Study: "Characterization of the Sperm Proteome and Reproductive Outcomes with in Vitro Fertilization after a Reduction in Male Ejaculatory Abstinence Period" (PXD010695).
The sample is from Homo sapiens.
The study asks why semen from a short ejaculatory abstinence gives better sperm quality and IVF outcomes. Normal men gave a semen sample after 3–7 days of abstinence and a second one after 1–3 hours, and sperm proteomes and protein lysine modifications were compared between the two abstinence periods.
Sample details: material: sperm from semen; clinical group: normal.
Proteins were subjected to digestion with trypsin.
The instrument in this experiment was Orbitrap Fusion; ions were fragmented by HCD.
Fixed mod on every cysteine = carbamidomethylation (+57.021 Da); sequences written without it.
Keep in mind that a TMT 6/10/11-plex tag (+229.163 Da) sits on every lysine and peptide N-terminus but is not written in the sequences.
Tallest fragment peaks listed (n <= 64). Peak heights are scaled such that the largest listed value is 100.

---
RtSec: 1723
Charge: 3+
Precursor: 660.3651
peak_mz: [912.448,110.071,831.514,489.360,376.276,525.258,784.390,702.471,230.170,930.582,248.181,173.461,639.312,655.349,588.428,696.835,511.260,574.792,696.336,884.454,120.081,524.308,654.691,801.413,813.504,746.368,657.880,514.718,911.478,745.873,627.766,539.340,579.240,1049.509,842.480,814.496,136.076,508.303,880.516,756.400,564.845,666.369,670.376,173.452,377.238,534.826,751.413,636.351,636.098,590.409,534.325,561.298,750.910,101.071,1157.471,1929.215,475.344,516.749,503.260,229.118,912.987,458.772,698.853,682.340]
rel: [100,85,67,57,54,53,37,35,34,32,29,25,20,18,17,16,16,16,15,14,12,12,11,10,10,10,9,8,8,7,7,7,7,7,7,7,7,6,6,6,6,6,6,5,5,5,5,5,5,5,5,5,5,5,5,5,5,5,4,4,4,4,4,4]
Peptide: FFMEQHVENVLK (toss-up, 50%) / FFMEQHVENVIK (toss-up, 50%)
I/L variants: identical fragment masses.
Labelled peaks for the first candidate: y1 at 376.28 | y2 at 489.36 | y3 at 588.43 | y4 at 702.47 | y5 at 831.51 | y6 at 930.58 | y7++ at 534.33 | b1 at 377.24 | b2 at 524.31 | b3 at 655.35 | b4 at 784.39 | b5 at 912.45 | b6 at 1049.51 | b6++ at 525.26 | b7++ at 574.79 | b8++ at 639.31 | b9++ at 696.34 | b10++ at 745.87 | y5-H2O at 813.50 | b6-NH3++ at 516.75 | a4 at 756.40 | a5 at 884.45 | precursor-NH3+++ at 654.69 | int. VE at 229.12 | Q immonium at 101.07 | H immonium at 110.07 | F immonium at 120.08 | whole tag at 230.17 | y7++ isotope at 534.83 | b9++ isotope at 696.84